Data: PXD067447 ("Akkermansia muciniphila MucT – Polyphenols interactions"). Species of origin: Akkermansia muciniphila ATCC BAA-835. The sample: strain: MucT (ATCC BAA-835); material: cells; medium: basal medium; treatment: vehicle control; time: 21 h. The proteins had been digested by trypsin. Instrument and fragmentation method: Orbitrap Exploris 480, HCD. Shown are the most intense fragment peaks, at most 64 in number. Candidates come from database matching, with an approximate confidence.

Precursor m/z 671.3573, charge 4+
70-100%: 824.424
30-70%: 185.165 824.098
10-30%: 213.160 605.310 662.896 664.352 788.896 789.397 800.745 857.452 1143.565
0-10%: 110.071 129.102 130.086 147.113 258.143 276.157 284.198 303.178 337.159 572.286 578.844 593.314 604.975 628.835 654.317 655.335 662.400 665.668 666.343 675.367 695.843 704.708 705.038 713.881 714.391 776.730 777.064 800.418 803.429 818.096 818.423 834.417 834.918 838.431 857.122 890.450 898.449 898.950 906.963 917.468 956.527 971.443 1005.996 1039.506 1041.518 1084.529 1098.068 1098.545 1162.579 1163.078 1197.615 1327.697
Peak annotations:
y1-H2O	129.102
y1-NH3	130.086
y1	147.113
a2	185.165
b2	213.160
y2-H2O	258.143
y2	276.157
b3	284.198
y12²⁺	572.286
y7	675.367
y20³⁺	704.708
y20³⁺ 13C	705.038
y22³⁺	776.730
y22³⁺ 13C	777.064
y23³⁺	800.418
y9	803.429
y24³⁺	824.098
y25³⁺	857.122
y25³⁺ 13C	857.452
y10	917.468
y18²⁺	956.527
y12	1143.565
Sequence: LVAATDAERLKKQDPENGAGSAALEK
Estimated confidence: 0.90
Mods: none | Explained intensity: 43% | Bond coverage: 12 of 25 | Protein: Uncharacterized protein (Amuc_1473, B2UL22) | Residues: 303-328 | Protein's organism: Akkermansia muciniphila | Precursor neutral mass: 2681.400 Da